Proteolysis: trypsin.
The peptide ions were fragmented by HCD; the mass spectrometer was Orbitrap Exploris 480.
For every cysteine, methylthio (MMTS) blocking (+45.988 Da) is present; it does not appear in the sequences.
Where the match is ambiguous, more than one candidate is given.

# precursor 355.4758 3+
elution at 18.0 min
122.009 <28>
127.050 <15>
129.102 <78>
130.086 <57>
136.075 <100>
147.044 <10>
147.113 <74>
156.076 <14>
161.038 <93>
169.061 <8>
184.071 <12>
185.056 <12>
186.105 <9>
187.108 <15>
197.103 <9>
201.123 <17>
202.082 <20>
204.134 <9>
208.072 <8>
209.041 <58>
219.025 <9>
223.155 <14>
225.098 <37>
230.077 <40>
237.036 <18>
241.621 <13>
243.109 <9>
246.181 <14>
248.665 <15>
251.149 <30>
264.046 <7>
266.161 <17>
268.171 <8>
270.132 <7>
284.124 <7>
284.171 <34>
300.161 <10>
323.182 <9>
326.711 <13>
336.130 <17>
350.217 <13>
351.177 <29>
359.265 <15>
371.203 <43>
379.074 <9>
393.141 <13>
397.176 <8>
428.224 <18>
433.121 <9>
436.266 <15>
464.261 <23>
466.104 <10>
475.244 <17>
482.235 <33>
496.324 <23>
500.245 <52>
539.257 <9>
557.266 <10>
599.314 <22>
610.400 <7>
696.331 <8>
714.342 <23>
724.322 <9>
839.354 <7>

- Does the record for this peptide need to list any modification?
  Nope.

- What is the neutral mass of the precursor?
  1063.406 Da, from (m/z − 1.00728) × 3.

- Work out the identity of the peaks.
    129.102 y1-H2O+
  130.086 y1-NH3+
  147.113 y1+
  186.105 y3++
  209.041 a2+
  219.025 b2-H2O+
  237.036 b2+
  241.621 y4-H2O++
  266.161 y2-H2O+
  284.171 y2+
  300.161 y5++
  371.203 y3+
  379.074 CND internal
  466.104 b4+
  482.235 y4-H2O+
  500.245 y4+
  599.314 y5+
  696.331 y6-H2O+
  714.342 y6+

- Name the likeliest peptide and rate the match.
  SCNDVESHK
Confidence in the match: 0.99

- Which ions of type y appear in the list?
  y1, y2, y3, y4, y5 and y6.

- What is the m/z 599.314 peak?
  The ion observed at m/z 599.314 is y5+. It represents the last 5 residues (VESHK), charge 1+.